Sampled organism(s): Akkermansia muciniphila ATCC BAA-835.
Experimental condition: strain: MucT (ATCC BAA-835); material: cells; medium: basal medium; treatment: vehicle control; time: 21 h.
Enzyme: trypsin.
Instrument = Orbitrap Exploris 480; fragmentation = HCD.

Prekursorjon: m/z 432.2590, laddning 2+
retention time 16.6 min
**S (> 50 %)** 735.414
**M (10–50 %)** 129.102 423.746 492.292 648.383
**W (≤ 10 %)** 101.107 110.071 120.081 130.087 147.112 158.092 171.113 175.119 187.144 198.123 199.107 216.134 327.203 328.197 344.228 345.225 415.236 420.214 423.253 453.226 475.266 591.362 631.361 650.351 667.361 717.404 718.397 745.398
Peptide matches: {"KSGVFGLR": "almost certain, 99%"}
Modifications: none | Molecular formula: C39H66N12O10 | Theoretical neutral mass: 862.5025 Da | Explained intensity: 78% | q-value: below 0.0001 | From protein: Amino-acid N-acetyltransferase (Amuc_2178, B2UPV7) | Species: Akkermansia muciniphila | Precursor neutral mass: 862.503 Da
Peak labels:
101.11: a1
120.08: Imm-F
158.09: y1-NH3
171.11: internal-GL
175.12: y1
198.12: b2-H2O
199.11: b2-NH3
216.13: b2
328.20: y3-NH3
345.23: y3
423.25: p-H2O++
423.75: p-NH3++
475.27: y4-NH3
492.29: y4
591.36: y5
631.36: y6-NH3
648.38: y6
717.40: y7-H2O
735.41: y7